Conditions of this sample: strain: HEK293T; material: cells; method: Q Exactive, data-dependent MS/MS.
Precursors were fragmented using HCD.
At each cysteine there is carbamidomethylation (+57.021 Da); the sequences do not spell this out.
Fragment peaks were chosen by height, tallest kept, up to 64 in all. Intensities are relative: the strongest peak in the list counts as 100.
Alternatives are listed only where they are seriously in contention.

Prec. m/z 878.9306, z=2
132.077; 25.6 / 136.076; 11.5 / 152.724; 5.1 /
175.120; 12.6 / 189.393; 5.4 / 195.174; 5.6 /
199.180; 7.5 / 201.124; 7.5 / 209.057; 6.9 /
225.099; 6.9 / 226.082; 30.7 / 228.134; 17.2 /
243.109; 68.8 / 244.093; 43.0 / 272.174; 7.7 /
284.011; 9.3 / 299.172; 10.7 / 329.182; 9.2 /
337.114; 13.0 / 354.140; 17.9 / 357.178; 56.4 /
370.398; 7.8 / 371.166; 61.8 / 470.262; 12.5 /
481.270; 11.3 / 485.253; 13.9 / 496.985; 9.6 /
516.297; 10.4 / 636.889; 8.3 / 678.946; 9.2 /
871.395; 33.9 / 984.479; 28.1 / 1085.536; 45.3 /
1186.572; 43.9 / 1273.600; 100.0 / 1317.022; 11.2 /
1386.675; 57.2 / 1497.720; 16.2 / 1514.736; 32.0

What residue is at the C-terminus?
Arginine (R).

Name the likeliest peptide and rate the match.
NQQLSTTIQEEFYR
Certainty: firm

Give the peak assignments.
ion	m/z
y10	1273.60
b2	243.11
b3	371.17
y11	1386.68
y8	1085.54
y9	1186.57
y6	871.40
y12	1514.74
b2-NH3	226.08
y7	984.48
b3-NH3	354.14
y12-NH3	1497.72
y3	485.25
y1	175.12
immonium Y	136.08
internal QLS	329.18
internal LS	201.12
b2-H2O	225.10

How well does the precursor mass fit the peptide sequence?
Calculation gives m/z 878.9287, hence an error of +2.2 ppm.

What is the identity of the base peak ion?
m/z 1273.600 = y10; the last 10 residues (STTIQEEFYR), charge 1+.

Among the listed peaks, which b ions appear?
b2 and b3.